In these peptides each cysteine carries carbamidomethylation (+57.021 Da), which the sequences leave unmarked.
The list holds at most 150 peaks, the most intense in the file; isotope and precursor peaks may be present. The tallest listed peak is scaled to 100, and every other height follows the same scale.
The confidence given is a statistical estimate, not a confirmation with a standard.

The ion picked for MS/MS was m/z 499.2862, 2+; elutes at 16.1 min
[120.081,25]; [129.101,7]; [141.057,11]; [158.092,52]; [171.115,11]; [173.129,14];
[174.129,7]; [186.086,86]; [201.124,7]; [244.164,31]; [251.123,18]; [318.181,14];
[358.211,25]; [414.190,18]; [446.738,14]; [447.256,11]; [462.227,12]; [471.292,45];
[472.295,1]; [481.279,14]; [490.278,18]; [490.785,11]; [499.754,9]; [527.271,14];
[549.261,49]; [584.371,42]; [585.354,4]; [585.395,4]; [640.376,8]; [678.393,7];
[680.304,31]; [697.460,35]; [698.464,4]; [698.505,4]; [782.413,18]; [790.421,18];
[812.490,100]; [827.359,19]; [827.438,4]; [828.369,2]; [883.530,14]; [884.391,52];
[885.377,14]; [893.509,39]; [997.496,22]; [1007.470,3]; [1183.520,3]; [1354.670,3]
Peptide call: NADLLINPK
Confidence: confident
Theoretical neutral mass: 996.5604 Da
Precursor error: -2.6 ppm
Explained intensity: 51%
Bond coverage: 7 of 8
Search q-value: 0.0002
Order taken from the database: P8-K9
Matched peaks: 129.101 -> y1-H2O, 158.092 -> a2, 186.086 -> b2, 244.164 -> y2, 358.211 -> y3, 414.190 -> b4, 471.292 -> y4, 472.295 -> y4 M+1, 490.278 -> parent-H2O^2+, 490.785 -> parent-H2O^2+ M+1, 584.371 -> y5, 640.376 -> b6, 697.460 -> y6, 698.464 -> y6 M+1, 812.490 -> y7, 883.530 -> y8

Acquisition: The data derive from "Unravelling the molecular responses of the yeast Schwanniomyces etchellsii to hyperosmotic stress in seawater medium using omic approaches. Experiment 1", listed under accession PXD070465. Schwanniomyces etchellsii was grown in freshwater-based (YPD) or seawater-based (SW-YPD) medium and sampled at different growth stages. Proteomes were compared to find molecular features behind its halotolerance. Experimental condition: organism: Schwanniomyces etchellsii; strain: CECT 11406; material: yeast cells. Enzyme: trypsin. MS instrument: TripleTOF 6600+.